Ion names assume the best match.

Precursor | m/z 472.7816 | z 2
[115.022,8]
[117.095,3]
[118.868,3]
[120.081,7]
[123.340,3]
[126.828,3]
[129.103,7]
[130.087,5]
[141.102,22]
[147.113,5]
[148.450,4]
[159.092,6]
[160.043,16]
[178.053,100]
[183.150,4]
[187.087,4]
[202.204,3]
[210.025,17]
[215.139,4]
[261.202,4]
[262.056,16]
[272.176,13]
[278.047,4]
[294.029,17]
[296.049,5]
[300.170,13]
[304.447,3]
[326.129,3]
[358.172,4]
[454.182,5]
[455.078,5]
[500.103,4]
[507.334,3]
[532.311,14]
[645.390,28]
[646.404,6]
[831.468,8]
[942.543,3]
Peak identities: 147.113 = y1 +K, 532.311 = y5, 645.390 = y6 +L, 831.468 = y7 +W, 300.170 = b2 +IW, 129.103 = y1-H2O, 130.087 = y1-NH3, 272.176 = a2, 159.092 = W immonium
Leading candidate: IWLGSQIK
Probability: 0.99
Next best: -
Theoretical neutral mass: 943.5491 Da
Precursor mass error: -0.5 ppm
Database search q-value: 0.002
Organism: Homo sapiens
Measured neutral mass: 943.549 Da
Termini: one end was not made by the enzyme
Residues the ladder does not order: G4-I7

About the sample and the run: Species of origin: Homo sapiens. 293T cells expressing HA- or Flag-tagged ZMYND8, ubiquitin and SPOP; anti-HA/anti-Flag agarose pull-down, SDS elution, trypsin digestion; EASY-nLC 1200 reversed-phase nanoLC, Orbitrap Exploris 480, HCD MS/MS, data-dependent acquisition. The sample: strain: HEK293T; material: cell lysate immunoprecipitate; genotype: overexpression of tagged ZMYND8, ubiquitin and SPOP. Protein digestion was performed with trypsin. Fragment m/z values are singly charged equivalents where a charge could be assigned, and as recorded otherwise.